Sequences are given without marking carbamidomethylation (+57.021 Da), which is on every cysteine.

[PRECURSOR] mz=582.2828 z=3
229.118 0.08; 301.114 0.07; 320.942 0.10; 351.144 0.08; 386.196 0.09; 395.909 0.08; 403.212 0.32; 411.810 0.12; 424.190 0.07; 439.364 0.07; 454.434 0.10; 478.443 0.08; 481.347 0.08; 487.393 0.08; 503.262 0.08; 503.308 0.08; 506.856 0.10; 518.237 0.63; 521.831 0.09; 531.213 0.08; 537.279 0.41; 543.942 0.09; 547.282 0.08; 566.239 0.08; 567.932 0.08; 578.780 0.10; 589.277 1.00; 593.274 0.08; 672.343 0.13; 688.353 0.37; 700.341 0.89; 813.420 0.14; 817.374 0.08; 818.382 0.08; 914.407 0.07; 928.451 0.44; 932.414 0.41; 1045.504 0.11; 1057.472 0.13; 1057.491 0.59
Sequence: AHGGTLYLDEVADMPR
Est. probability: 0.99
Modifications: none
Elemental formula: C75H117N21O25S
Calculated mass: 1743.8250 Da
Intensity explained: 75%
From protein: Nitrogen assimilation regulatory protein ntrX (ntrX, A0A0H3C963)
Taxon: Caulobacter vibrioides
Order taken from the database: A1-T5, M14-R16
Peak assignments: internal-LD = 229.118, y3 = 403.212, b5 = 424.190, y4 = 518.237, b6 = 537.279, b11++ = 578.780, y5 = 589.277, a7 = 672.343, y6 = 688.353, b7 = 700.341, b8 = 813.420, y7 = 817.374, y7 isotope = 818.382, y8-H2O = 914.407, b9 = 928.451, y8 = 932.414, y9 = 1045.504, b10 = 1057.491

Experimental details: The sample is from Caulobacter vibrioides NA1000. Sample conditions: strain: NA1000; medium: PYE. Proteolysis: trypsin. Note that the instrument was timsTOF Pro.